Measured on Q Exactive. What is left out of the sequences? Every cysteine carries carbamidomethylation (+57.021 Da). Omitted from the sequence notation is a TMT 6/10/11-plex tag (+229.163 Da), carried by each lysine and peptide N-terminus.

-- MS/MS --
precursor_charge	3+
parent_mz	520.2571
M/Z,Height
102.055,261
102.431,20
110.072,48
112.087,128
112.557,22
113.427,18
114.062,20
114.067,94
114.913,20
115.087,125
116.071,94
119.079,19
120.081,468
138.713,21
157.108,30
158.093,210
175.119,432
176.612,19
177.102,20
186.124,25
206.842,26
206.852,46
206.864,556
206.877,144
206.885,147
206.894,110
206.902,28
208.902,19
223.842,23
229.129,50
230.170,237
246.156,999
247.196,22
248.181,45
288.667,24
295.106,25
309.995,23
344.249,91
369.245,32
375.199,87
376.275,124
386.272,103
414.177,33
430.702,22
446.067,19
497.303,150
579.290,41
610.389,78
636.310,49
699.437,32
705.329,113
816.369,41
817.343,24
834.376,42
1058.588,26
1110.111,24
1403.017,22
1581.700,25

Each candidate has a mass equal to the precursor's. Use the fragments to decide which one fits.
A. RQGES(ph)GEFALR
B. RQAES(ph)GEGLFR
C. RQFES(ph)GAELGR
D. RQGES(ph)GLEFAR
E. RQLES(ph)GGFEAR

It is E, RQLES(ph)GGFEAR. The b and y ion matches total 2 for A, 2 for B, 2 for C, 3 for D and 6 for E.

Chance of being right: 99%
Identified fragments:
* 175.119 = y1
* 246.156 = y2
* 375.199 = y3
* 579.290 = y5
* 636.310 = y6
* 386.272 = b1
* 157.108 = y1-H2O
* 158.093 = y1-NH3
* 229.129 = y2-NH3
* 705.329 = y7-H3PO4
* 834.376 = y8-H3PO4
* 497.303 = b2-NH3
* 610.389 = b3-NH3
* 102.055 = imm(E)
* 112.087 = imm(R-NH3)
* 120.081 = imm(F)
* 230.170 = whole tag